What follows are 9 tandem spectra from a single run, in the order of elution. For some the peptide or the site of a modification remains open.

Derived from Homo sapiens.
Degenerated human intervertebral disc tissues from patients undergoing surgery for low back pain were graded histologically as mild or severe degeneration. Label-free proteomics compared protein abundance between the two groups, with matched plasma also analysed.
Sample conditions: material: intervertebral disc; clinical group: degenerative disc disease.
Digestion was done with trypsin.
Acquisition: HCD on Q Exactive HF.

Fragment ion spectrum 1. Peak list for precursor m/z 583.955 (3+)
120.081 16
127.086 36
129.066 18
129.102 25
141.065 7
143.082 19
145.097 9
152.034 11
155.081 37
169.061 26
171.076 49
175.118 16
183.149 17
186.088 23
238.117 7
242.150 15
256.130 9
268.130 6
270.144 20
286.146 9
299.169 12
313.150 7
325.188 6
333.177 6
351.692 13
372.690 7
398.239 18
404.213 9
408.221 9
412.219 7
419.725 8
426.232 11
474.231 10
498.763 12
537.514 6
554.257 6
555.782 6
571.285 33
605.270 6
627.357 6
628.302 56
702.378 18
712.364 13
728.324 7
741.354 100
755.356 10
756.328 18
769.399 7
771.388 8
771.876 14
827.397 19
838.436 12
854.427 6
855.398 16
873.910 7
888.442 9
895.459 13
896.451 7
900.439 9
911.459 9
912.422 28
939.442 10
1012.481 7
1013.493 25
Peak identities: {"175.118": "y1 +R", "474.231": "y4 +P(ox)GE", "571.285": "y5 +P", "286.146": "y5++", "628.302": "y6 +G", "741.354": "y7 +P(ox)", "854.427": "y8 +L", "911.459": "y9 +G", "129.066": "b2 +GA", "554.257": "y5-NH3", "238.117": "GPT-H2O internal", "256.130": "GPT internal", "268.130": "P(ox)GP internal", "313.150": "GPTG internal"}
Assignment: GARGEP(ox)GPTGLP(ox)GPP(ox)GER (0.20) / GARGEP(ox)GP(ox)TGLPGPP(ox)GER (0.15) / none of these (0.65)
The peaks do not settle the modification site.

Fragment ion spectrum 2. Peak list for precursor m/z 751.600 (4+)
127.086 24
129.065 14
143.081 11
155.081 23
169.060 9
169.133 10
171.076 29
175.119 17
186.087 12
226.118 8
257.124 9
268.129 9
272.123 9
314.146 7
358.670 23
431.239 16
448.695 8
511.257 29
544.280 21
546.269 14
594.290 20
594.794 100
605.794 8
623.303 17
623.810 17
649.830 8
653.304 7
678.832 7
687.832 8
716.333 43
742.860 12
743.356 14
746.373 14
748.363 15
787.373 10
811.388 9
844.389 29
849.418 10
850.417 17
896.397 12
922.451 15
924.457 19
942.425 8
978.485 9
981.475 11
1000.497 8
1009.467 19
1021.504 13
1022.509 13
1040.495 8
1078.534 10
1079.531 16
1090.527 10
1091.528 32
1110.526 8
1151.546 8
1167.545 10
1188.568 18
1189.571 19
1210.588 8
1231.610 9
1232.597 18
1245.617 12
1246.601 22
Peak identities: {"175.119": "y1 +R", "431.239": "y4 +AGQ", "546.269": "y5 +D", "716.333": "y7 +P(ox)G", "358.670": "y7++", "787.373": "y8 +A", "844.389": "y9 +G", "1040.495": "y11 +PV", "1210.588": "y13 +P(ox)G", "605.794": "y13++", "896.397": "b10", "448.695": "b10++", "1009.467": "b11 +L", "1022.509": "y11-H2O", "1079.531": "y12-H2O", "981.475": "a11", "226.118": "GPA internal", "257.124": "QGA internal", "268.129": "P(ox)GP internal", "272.123": "P(ox)GT internal"}
Assignment: GDRGDP(ox)GPAGLP(ox)GSQGAP(ox)GTP(ox)GPVGAP(ox)GDAGQR (0.30) / none of these (0.70)

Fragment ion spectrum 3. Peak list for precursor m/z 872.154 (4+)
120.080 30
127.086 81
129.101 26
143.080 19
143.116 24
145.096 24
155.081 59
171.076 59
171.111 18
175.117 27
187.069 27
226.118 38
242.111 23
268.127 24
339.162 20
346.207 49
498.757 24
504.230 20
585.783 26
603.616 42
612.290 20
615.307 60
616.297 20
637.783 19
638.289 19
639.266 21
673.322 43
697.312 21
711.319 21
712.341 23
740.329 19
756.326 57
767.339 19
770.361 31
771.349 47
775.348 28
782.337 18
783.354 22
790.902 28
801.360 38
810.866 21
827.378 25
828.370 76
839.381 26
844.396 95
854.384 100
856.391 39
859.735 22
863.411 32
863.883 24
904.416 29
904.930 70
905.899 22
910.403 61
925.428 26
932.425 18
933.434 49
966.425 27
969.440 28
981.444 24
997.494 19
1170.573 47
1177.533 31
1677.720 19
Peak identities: {"346.207": "y4", "615.307": "y7 +PGD", "801.360": "y9 +GE", "1170.573": "y13", "585.783": "y13++", "771.349": "y17++", "856.391": "y19++ +P(ox)G", "904.930": "y20++ +P", "603.616": "y20+++", "933.434": "y21++ +G", "770.361": "y26+++", "242.111": "b3 +GAP(ox)", "756.326": "b8", "910.403": "b10 +PG", "504.230": "b11++ +P", "1177.533": "b13 +P(ox)G", "637.783": "b14++ +P", "673.322": "b15++ +A", "775.348": "b17++ +GF", "810.866": "b18++ +A", "839.381": "b19++ +G", "129.101": "y1-H2O", "783.354": "y9-H2O", "127.086": "PG-CO internal", "143.080": "P(ox)G-CO internal", "155.081": "PG internal", "171.076": "P(ox)G internal", "187.069": "GE internal", "226.118": "GPA internal", "268.127": "GPP(ox) internal", "339.162": "P(ox)GPA internal", "120.080": "immonium F", "638.289": "b14++ isotope"}
Assignment: GAP(ox)GDRGEPGPP(ox)GPAGFAGPP(ox)GADGQP(ox)GAKGEPGDAGAK (0.25) / GAPGDRGEP(ox)GPP(ox)GPAGFAGPP(ox)GADGQP(ox)GAKGEPGDAGAK (0.05) / none of these (0.70)
The peaks do not settle the modification site.

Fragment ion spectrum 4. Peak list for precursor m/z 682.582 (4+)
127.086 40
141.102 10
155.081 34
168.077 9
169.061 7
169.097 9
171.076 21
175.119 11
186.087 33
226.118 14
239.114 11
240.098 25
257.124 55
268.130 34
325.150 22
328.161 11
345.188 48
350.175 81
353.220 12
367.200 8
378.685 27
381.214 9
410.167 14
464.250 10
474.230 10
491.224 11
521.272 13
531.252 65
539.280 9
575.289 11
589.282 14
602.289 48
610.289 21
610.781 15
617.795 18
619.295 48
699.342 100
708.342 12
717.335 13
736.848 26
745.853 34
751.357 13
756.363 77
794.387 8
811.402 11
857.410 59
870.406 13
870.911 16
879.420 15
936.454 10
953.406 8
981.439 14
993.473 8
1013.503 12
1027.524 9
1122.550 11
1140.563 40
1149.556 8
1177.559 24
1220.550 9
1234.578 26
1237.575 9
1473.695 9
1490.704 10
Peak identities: {"175.119": "y1 +R", "345.188": "y3 +P(ox)G", "474.230": "y4 +E", "531.252": "y5 +G", "602.289": "y6 +A", "699.342": "y7 +P", "350.175": "y7++", "756.363": "y8 +G", "378.685": "y8++", "857.410": "y9 +T", "1027.524": "y11 +GL", "1140.563": "y12 +P(ox)", "186.087": "b2 +QG", "257.124": "b3 +A", "717.335": "b16++", "1490.704": "b17 +G", "745.853": "b17++", "879.420": "b20++ +PP(ox)G", "328.161": "y3-NH3", "1122.550": "y12-H2O", "168.077": "b2-H2O", "169.061": "b2-NH3", "239.114": "b3-H2O", "240.098": "b3-NH3", "410.167": "b5-NH3", "953.406": "b11-NH3", "708.342": "b16-H2O++", "736.848": "b17-H2O++", "870.406": "b20-H2O++", "127.086": "GP-CO internal", "141.102": "PA-CO internal", "155.081": "GP internal", "169.097": "PA internal", "171.076": "P(ox)G internal", "226.118": "GPA internal", "268.130": "GPP(ox) internal", "325.150": "GPP(ox)G internal", "367.200": "P(ox)GPV internal", "381.214": "PP(ox)GL internal", "464.250": "PP(ox)GPV internal", "521.272": "PP(ox)GPVG internal", "539.280": "PP(ox)GLTG internal", "870.911": "b20-H2O++ isotope"}
Assignment: QGAP(ox)GASGDRGPP(ox)GPVGPP(ox)GLTGPAGEP(ox)GR (0.65) / none of these (0.35)

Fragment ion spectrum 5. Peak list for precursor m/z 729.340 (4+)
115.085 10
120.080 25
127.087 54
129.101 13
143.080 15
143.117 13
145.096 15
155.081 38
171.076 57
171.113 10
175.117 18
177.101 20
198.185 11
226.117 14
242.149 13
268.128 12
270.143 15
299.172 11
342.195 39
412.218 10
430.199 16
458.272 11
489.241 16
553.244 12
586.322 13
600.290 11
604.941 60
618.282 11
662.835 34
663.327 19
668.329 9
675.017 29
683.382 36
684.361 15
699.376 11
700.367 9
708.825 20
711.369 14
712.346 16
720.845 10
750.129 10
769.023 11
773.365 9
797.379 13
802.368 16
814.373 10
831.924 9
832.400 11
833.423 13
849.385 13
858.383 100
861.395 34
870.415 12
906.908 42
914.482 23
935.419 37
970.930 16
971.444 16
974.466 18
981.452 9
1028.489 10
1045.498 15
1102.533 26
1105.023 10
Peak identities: {"175.117": "y1 +R", "489.241": "y5", "618.282": "y6 +E", "430.199": "y9++ +P(ox)GA", "708.825": "y15++", "858.383": "y18++ +P(ox)GE", "906.908": "y19++ +P", "604.941": "y19+++", "935.419": "y20++ +G", "970.930": "y21++ +A", "769.023": "y25+++", "155.081": "b2 +GP", "268.128": "b3 +P(ox)", "553.244": "b6 +GPM", "861.395": "b10", "974.466": "b11 +L", "1102.533": "b13 +AG", "1028.489": "b23++", "849.385": "y18-H2O++", "127.087": "a2", "143.080": "P(ox)G-CO internal", "143.117": "GL-CO internal", "171.076": "P(ox)G internal", "171.113": "GL internal", "226.117": "AGP internal", "242.149": "GLA internal", "299.172": "GLAG internal"}
Assignment: GPP(ox)GPMGPPGLAGPP(ox)GESGREGAP(ox)GAEGSP(ox)GR (0.30) / GPPGPMGPP(ox)GLAGPP(ox)GESGREGAP(ox)GAEGSP(ox)GR (0.05) / none of these (0.65)
The peaks do not settle the modification site.

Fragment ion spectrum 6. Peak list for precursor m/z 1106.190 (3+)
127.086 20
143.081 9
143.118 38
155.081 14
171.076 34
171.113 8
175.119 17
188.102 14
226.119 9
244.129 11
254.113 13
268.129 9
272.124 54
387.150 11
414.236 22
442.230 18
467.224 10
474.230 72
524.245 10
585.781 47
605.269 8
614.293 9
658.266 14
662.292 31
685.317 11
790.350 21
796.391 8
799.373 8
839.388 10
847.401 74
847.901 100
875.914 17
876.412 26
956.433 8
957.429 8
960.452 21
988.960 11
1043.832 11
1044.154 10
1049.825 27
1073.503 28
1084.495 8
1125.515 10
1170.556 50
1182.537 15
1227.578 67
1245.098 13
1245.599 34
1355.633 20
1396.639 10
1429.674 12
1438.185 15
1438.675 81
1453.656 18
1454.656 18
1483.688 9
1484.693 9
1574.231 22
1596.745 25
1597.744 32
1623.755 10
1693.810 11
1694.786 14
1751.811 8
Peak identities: {"175.119": "y1 +R", "474.230": "y4 +P(ox)GE", "605.269": "y5 +M", "662.292": "y6 +G", "790.350": "y7 +Q", "960.452": "y9 +GL", "1073.503": "y10 +P(ox)", "1170.556": "y11 +P", "585.781": "y11++", "1227.578": "y12 +G", "614.293": "y12++", "1355.633": "y13 +Q", "1483.688": "y15 +GA", "1596.745": "y16 +P(ox)", "1693.810": "y17 +P", "847.401": "y17++", "875.914": "y18++ +G", "1245.098": "y27++", "171.113": "b2 +GL", "442.230": "b5 +P(ox)GT", "1623.755": "b19", "143.118": "a2", "414.236": "a5", "127.086": "GP-CO internal", "143.081": "P(ox)G-CO internal", "155.081": "GP internal", "171.076": "P(ox)G internal", "226.119": "GPA internal", "254.113": "P(ox)GT-H2O internal", "268.129": "GPP(ox) internal", "272.124": "P(ox)GT internal", "387.150": "P(ox)GTD internal", "467.224": "PP(ox)GAQ internal", "524.245": "PP(ox)GAQG internal", "847.901": "y17++ isotope", "876.412": "y18++ isotope", "1245.599": "y27++ isotope", "1484.693": "y15 isotope", "1597.744": "y16 isotope"}
Assignment: GLP(ox)GTP(ox)GTDGP(ox)KGASGPAGPP(ox)GAQGPP(ox)GLQGMP(ox)GER (0.20) / GLP(ox)GTP(ox)GTDGPKGASGP(ox)AGPP(ox)GAQGPP(ox)GLQGMP(ox)GER (0.20) / none of these (0.60)
The peaks do not settle the modification site.

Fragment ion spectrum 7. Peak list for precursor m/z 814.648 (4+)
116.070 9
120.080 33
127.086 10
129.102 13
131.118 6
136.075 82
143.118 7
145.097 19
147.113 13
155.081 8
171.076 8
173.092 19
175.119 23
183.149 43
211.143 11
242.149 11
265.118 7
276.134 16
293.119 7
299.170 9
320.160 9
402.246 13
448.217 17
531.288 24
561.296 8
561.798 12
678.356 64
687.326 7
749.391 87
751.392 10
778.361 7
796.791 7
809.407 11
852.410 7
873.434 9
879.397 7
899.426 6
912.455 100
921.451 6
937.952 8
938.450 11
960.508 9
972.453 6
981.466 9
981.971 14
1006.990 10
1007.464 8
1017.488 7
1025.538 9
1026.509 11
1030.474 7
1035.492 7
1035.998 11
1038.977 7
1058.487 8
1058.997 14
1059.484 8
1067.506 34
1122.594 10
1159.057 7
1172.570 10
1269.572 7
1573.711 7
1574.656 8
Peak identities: {"175.119": "y1 +R", "402.246": "y3 +NL", "531.288": "y4 +E", "678.356": "y5 +F", "749.391": "y6 +A", "912.455": "y7 +Y", "1025.538": "y8 +I", "1122.594": "y9 +P", "561.798": "y9++", "899.426": "y16++", "173.092": "b2 +TA", "320.160": "b3 +F", "448.217": "b4 +Q", "561.296": "b5 +I", "873.434": "b16++", "937.952": "b17++ +E", "981.466": "b18++ +S", "1038.977": "b19++ +N(deam)", "1067.506": "b20++ +G", "1172.570": "b22++ +PI", "155.081": "b2-H2O", "972.453": "b18-H2O++", "1030.474": "b19-NH3++", "1058.487": "b20-H2O++", "1058.997": "b20-NH3++", "145.097": "a2", "183.149": "PI-CO internal", "211.143": "PI internal", "242.149": "QI internal", "276.134": "FQ internal", "120.080": "immonium F", "136.075": "immonium Y", "938.450": "b17++ isotope", "981.971": "b18++ isotope"}
Assignment: TAFQISM(ox)AKPRPNSAEESN(deam)GPIYAFENLR (0.30) / TAFQISMAKP(ox)RPNSAEESN(deam)GPIYAFENLR (0.25) / TAFQISMAKPRP(ox)NSAEESN(deam)GPIYAFENLR (0.25) / TAFQISM(ox)AKPRPN(deam)SAEESNGPIYAFENLR (0.10)
The peaks do not settle the modification site.

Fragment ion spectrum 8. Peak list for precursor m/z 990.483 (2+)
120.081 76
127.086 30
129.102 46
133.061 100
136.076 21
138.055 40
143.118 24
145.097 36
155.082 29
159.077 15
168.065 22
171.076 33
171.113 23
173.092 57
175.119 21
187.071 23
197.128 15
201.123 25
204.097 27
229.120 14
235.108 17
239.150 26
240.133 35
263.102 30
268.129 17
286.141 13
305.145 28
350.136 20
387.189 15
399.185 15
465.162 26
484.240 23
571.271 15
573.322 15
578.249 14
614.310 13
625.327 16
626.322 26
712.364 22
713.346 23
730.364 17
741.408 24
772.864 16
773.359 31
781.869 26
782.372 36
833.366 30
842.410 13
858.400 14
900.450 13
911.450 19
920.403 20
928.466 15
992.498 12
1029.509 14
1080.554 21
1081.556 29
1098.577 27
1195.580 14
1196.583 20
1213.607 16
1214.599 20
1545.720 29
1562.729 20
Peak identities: {"133.061": "y1 +N", "204.097": "y2 +A", "305.145": "y3 +T", "928.466": "b9", "1098.577": "b11 +GI", "1213.607": "b12 +D", "1562.729": "b15 +FSD", "781.869": "b15++", "187.071": "y2-NH3", "239.150": "b2-H2O", "240.133": "b2-NH3", "625.327": "b6-H2O", "712.364": "b7-H2O", "713.346": "b7-NH3", "911.450": "b9-NH3", "484.240": "b10-H2O++", "1081.556": "b11-NH3", "1196.583": "b12-NH3", "772.864": "b15-H2O++", "773.359": "b15-NH3++", "143.118": "GL-CO internal", "145.097": "TA-CO internal", "155.082": "TA-H2O internal", "159.077": "TG internal", "171.113": "GL internal", "173.092": "TA internal", "201.123": "LD-CO internal", "229.120": "LD internal", "235.108": "FS internal", "263.102": "DF internal", "286.141": "GLD internal", "350.136": "DFS internal", "387.189": "TGLD internal", "465.162": "DFSD internal", "120.081": "immonium F", "782.372": "b15++ isotope"}
Assignment: QKTGLDSPTGIDFSDITAN (0.90)

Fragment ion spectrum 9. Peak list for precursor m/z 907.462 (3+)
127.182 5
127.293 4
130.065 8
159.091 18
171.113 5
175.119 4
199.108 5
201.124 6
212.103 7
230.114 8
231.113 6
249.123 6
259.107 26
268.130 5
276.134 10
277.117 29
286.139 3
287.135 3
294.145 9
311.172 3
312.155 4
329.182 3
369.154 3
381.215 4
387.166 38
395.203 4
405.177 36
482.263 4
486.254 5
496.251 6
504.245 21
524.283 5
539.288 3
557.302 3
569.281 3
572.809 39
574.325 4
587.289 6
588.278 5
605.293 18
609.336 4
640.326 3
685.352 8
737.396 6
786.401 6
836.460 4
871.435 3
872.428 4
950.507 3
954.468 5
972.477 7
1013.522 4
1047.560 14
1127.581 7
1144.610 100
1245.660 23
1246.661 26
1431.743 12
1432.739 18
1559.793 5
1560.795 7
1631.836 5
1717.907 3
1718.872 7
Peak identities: {"175.119": "y1 +R", "395.203": "y3 +GY", "496.251": "y4 +T", "609.336": "y5 +L", "737.396": "y6 +Q", "836.460": "y7 +V", "950.507": "y8 +N", "1047.560": "y9 +P", "524.283": "y9++", "1144.610": "y10 +P", "572.809": "y10++", "1245.660": "y11 +T", "1431.743": "y12 +W", "1559.793": "y13 +Q", "277.117": "b2 +(fo)-FT", "405.177": "b3 +Q", "504.245": "b4 +V", "605.293": "b5 +T", "1127.581": "y10-NH3", "259.107": "b2-H2O", "387.166": "b3-H2O", "249.123": "a2", "171.113": "TP-CO internal", "199.108": "TP internal", "201.124": "VT internal", "212.103": "PN internal", "230.114": "TQ internal", "268.130": "PTS-H2O internal", "286.139": "PTS internal", "287.135": "SAQ internal", "311.172": "PNV internal", "329.182": "TQV internal", "486.254": "PTSLS internal", "159.091": "immonium W", "1246.661": "y11 isotope", "1432.739": "y12 isotope", "1560.795": "y13 isotope"}
Assignment: (fo)-FTQVTPTSLSAQWTPPNVQLTGYR (0.90)